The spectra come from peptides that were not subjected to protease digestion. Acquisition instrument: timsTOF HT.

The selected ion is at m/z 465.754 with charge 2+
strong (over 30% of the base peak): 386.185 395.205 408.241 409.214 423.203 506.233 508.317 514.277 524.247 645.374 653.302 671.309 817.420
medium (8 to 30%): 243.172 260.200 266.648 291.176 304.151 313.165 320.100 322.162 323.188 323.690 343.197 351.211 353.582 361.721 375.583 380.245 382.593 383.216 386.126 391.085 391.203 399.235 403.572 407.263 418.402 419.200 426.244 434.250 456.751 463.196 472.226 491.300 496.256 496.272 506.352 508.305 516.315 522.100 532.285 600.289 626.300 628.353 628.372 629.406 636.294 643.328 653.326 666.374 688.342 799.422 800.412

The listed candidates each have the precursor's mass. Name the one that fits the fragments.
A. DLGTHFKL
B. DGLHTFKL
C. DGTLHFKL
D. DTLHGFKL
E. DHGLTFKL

Choice B (DGLHTFKL). Match counts for b and y ions: 8 for A, 10 for B, 6 for C, 6 for D and 8 for E.

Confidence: almost certain
Marked peaks: y2-NH3 243.172; y2 260.200; y5++ 323.188; int. HTF 386.185; b7-H2O++ 391.203; a4 395.205; y7-H2O++ 399.235; y3 407.263; y7++ 408.241; b4 423.203; precursor-H2O++ 456.751; a5 496.256; b5-H2O 506.233; y4 508.317; int. HTFK 514.277; b5 524.247; y5-NH3 628.353; y5 645.374; b6-H2O 653.302; b6 671.309; b7 799.422